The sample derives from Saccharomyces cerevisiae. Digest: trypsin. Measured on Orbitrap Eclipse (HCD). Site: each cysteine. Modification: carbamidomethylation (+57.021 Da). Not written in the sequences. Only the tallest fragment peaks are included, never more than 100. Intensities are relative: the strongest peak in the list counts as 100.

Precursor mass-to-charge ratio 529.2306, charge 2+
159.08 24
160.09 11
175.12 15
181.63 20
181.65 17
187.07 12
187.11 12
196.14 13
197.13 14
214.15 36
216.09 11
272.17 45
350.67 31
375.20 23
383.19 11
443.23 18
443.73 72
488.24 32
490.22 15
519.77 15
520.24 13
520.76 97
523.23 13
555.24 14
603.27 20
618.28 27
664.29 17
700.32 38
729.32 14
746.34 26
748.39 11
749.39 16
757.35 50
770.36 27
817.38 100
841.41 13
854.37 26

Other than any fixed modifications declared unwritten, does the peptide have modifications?
Nope.

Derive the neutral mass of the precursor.
By the relation M = (m/z − 1.00728) × 2, M is 1056.447 Da.

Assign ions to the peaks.
757.35 = y7 | 272.17 = y2 | 700.32 = y6 | 488.24 = y4 | 350.67 = y6^2 | 854.37 = y8-NH3 | 159.08 = a2 | 603.27 = y5 | 175.12 = y1 | 187.07 = b2

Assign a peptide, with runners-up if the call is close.
DANGPDSEPR
Estimated confidence: high, 99%
Runners-up: -

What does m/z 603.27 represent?
m/z 603.27, ion y5, the last 5 residues (DSEPR), charge 1+.

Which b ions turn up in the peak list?
b2.

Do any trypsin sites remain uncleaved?
There are none.